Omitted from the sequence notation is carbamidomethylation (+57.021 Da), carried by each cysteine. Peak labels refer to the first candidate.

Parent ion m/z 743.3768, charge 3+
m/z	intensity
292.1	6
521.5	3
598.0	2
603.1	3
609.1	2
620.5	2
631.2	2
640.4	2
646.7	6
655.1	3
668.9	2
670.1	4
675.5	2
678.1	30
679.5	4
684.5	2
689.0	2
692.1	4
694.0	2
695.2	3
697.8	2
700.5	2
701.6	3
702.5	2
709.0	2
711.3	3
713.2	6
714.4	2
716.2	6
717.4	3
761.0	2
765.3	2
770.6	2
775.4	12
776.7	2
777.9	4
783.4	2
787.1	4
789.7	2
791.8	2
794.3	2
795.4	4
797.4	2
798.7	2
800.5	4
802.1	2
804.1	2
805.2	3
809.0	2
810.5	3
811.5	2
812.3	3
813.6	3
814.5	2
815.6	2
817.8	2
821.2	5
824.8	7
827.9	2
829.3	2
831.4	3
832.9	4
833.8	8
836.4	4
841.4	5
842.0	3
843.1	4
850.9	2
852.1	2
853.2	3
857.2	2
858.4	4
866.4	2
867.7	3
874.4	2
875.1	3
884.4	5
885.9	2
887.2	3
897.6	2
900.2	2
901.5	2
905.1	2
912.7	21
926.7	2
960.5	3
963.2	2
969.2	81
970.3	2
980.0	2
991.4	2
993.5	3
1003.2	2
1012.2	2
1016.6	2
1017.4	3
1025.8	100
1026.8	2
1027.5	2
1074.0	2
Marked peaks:
- 292.1: y2
- 775.4: y7
- 874.4: y8
- 912.7: b16(2+)
- 969.2: b17(2+)
- 1025.8: b18(2+)
- 678.1: b11(2+) or y6
Possible sequences:
1. DQIQRIMRPTDVPDTGLLC, 99%
Modifications: only the fixed ones
Molecular formula: C93H158N28O31S2
Precursor error: -0.2 ppm
Matched intensity: 50%
Cleavages seen: 5 of 18
Protein's organism: Schizosaccharomyces pombe
Precursor neutral mass: 2227.109 Da

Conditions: Species sampled: Schizosaccharomyces pombe OY26. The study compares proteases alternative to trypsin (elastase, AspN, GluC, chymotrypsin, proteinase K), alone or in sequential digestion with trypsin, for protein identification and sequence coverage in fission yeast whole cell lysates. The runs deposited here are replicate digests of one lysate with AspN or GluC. Sample details: strain: oy26; material: whole cell lysate; extract: in-gel digest with AspN. The protease here was Asp-N. Peptides were fragmented with CID and the spectra were recorded on LTQ Orbitrap Elite. The fragment scans are low resolution (about ±0.5 m/z).